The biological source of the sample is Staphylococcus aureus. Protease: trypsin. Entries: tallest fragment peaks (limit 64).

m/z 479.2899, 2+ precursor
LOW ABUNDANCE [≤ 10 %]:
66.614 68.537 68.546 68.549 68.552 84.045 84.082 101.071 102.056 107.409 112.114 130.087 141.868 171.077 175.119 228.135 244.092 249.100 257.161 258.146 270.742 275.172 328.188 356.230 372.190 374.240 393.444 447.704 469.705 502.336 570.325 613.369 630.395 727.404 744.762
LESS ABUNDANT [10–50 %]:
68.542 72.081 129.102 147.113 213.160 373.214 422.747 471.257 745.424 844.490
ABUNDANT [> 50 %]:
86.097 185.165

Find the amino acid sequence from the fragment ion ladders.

Neutral mass 956.565 Da (precursor m/z 479.2899, 2+).

y ions in order from the C-terminus, measured from water plus a proton (19.018):
y1 147.113: +128.095 = K
y2 275.172: +128.059 = Q
y3 374.240: +99.068 = V
y4 502.336: +128.096 = K
y5 630.395: +128.059 = Q
y6 745.424: +115.029 = D
y7 844.490: +99.066 = V
From the last y ion to the whole peptide (MH+): 113.08 = L/I

b series | from N-terminus | start H+ (1.007):
b2 213.160: +212.153 = a gap that could be L/I + V
b3 328.188: +115.028 = D

LVDQKVQK matches; calculated mass 956.565 Da. The masses do not tell L from I, so that choice is not read from the ladders.

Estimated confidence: confident, 99%
Assigned peaks:
72.081	imm V
84.045	imm Q-NH3
84.082	imm K-NH3
86.097	imm L/I
101.071	imm Q
129.102	y1-H2O
130.087	y1-NH3
147.113	y1
185.165	a2
213.160	b2
228.135	VQ internal
244.092	DQ internal
257.161	y2-H2O
258.146	y2-NH3
275.172	y2
328.188	b3
356.230	y3-H2O
372.190	DQK internal
373.214	y6(2+)
374.240	y3
422.747	y7(2+)
471.257	VDQK internal
502.336	y4
613.369	y5-NH3
630.395	y5
727.404	y6-H2O
745.424	y6
844.490	y7